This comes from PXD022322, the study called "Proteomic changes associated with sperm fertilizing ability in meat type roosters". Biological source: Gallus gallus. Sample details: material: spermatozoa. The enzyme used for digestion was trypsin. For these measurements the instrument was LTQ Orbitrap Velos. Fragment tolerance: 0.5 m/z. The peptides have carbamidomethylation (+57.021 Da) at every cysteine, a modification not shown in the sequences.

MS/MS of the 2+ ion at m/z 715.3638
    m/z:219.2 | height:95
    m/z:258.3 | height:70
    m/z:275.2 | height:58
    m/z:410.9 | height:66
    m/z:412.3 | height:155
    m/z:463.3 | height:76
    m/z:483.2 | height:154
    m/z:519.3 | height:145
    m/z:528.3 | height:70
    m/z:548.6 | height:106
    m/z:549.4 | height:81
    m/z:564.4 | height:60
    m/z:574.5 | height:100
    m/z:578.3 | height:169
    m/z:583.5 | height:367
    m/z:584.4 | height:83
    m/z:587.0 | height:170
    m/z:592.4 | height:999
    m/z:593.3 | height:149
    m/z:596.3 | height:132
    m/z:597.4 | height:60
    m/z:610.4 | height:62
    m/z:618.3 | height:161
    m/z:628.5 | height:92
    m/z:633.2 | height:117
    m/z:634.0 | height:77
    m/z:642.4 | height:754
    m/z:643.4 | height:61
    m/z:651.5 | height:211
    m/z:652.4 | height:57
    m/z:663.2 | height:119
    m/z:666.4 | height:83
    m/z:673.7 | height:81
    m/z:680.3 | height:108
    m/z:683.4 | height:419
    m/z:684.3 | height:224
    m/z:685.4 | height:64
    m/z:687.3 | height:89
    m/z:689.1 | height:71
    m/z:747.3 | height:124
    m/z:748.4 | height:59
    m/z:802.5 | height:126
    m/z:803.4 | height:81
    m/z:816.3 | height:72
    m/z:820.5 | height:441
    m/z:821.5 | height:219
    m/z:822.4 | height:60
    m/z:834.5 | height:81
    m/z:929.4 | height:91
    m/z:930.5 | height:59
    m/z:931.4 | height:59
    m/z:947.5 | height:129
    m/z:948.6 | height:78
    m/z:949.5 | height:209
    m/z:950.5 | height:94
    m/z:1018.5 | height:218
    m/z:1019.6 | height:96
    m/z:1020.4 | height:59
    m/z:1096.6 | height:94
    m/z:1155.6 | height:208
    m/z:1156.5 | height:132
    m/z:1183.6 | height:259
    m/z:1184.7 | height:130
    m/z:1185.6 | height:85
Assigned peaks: 275.2 -> y2 +QK, 412.3 -> y3 +H, 483.2 -> y4 +A, 596.3 -> y5 +L, 683.4 -> y6 +S, 820.5 -> y7 +H, 410.9 -> y7^2, 949.5 -> y8 +E, 1096.6 -> y9 +F, 1183.6 -> y10 +S, 592.4 -> y10^2, 610.4 -> b5, 747.3 -> b6 +H, 834.5 -> b7 +S, 947.5 -> b8 +L, 1018.5 -> b9 +A, 1155.6 -> b10 +H, 258.3 -> y2-NH3, 583.5 -> y10-H2O^2, 463.3 -> b4-H2O, 816.3 -> b7-H2O, 929.4 -> b8-H2O, 219.2 -> a2, 578.3 -> y5-H2O or b10^2, 597.4 -> y5 M+1, 684.3 -> y6 M+1, 748.4 -> b6 M+1, 821.5 -> y7 M+1, 948.6 -> b8 M+1, 950.5 -> y8 M+1, 1019.6 -> b9 M+1, 1156.5 -> b10 M+1, 1184.7 -> y10 M+1
Peptide candidates:
* FVSFEHSLAHQK - 0.99
Modifications: none
Elemental formula: C66H96N18O18
Monoisotopic mass: 1428.7150 Da
Precursor error: -1.4 ppm
Backbone bonds with an ion: 9 of 11
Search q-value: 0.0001
Source protein: 1-phosphatidylinositol 4,5-bisphosphate phosphodiesterase zeta-1 (PLCZ1, Q2VRL0)
Order not shown by the fragments: F1-V2, Q11-K12